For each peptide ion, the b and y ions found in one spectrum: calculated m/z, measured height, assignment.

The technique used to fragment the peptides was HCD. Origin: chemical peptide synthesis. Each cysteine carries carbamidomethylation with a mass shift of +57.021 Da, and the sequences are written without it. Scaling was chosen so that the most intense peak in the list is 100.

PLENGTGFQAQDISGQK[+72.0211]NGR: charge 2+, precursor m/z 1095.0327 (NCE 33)
175.1190 18 y1
211.1441 47 b2
232.1404 29 y2
340.1867 45 b3
346.1833 19 y3
454.2296 21 b4
511.2511 8 b5
546.2994 35 y4
612.2988 8 b6
674.3580 11 y5
731.3795 40 y6
818.4115 100 y7
931.4955 84 y8
944.4472 13 b9
1046.5063 71 y19++
1046.5225 71 y9
1174.5811 63 y10
1245.6182 98 y11
1258.5698 9 b12
1373.6768 43 y12
1520.7452 17 y13
1577.7666 46 y14
1678.8143 18 y15
1735.8358 20 y16
1849.8788 18 y17

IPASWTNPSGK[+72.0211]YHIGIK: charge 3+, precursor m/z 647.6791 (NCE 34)
147.1128 35 y1
159.1128 2 y3++
211.1441 23 b2
260.1969 6 y2
282.1812 9 b3
284.1843 4 y5++
317.2183 32 y3
365.7159 3 y6++
369.2133 4 b4
430.3024 24 y4
465.7740 3 y7++
494.2847 13 y8++
537.8007 5 y9++
555.2925 5 b5
567.3613 31 y5
586.3271 80 y10++
643.3486 14 y11++
656.3402 5 b6
693.8724 7 y12++
730.4246 43 y6
756.3675 3 b13++
770.3832 28 b7
786.9121 4 y13++
830.4281 7 y14++
865.9467 4 y15++
914.4730 6 y16++
930.5407 13 y7
987.5622 67 y8
1074.5942 41 y9
1171.6470 100 y10
1285.6899 18 y11
1386.7375 13 y12

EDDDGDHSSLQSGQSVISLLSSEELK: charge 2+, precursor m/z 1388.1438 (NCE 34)
147.1128 16 y1
260.1969 46 y2
389.2395 25 y3
518.2820 19 y4
605.3141 43 y5
692.3461 95 y6
784.2380 47 b7
805.4302 73 y7
871.2700 34 b8
918.5142 26 y8
958.3021 16 b9
1005.5463 100 y9
1065.0579 25 y20++
1071.3861 32 b10
1118.6304 49 y10
1199.4447 48 b11
1217.6987 16 y11
1304.7307 27 y12
1576.8429 41 y15
1770.7413 18 b17

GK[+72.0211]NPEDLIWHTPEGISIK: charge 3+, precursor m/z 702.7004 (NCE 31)
147.1128 47 y1
258.1448 100 b2
259.1708 1 y5++
260.1969 7 y2
347.2289 9 y3
372.1878 40 b3
460.3130 4 y4
491.2718 11 y9++
517.3344 13 y5
563.2824 10 b9++
584.3115 3 y10++
640.8535 8 y11++
646.3770 2 y6
682.3357 3 b11++
697.3956 29 y12++
743.4298 25 y7
754.9090 2 y13++
795.3834 4 b13++
819.4303 9 y14++
826.3941 2 b7
844.4775 18 y8
867.9567 31 y15++
880.4361 5 b15++
924.9781 23 y16++
939.4782 2 b8
980.4942 1 b17++
981.5364 18 y9
1125.5575 5 b9
1167.6157 23 y10
1280.6997 5 y11
1393.7838 1 y12
1508.8108 2 y13

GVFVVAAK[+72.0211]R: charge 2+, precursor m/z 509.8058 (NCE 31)
157.0972 21 b2
175.1190 30 y1
304.1656 48 b3
308.6925 4 y5++
375.2350 21 y2
403.2340 11 b4
422.7500 1 b8++
431.7609 2 y7++
446.2722 25 y3
502.3024 1 b5
517.3093 62 y4
573.3395 2 b6
616.3777 100 y5
644.3766 1 b7
715.4461 37 y6
862.5145 21 y7

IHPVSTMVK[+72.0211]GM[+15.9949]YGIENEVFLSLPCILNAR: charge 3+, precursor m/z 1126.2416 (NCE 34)
175.1190 100 y1
251.1503 65 b2
447.2714 29 b4
865.4600 36 b8
1065.5762 42 b9
1632.3167 25 y28++

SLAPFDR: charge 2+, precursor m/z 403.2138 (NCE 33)
175.1190 55 y1
201.1234 76 b2
267.6372 41 y4++
272.1605 6 b3
290.1459 11 y2
303.1557 1 y5++
437.2143 38 y3
534.2671 100 y4
605.3042 78 y5
718.3882 2 y6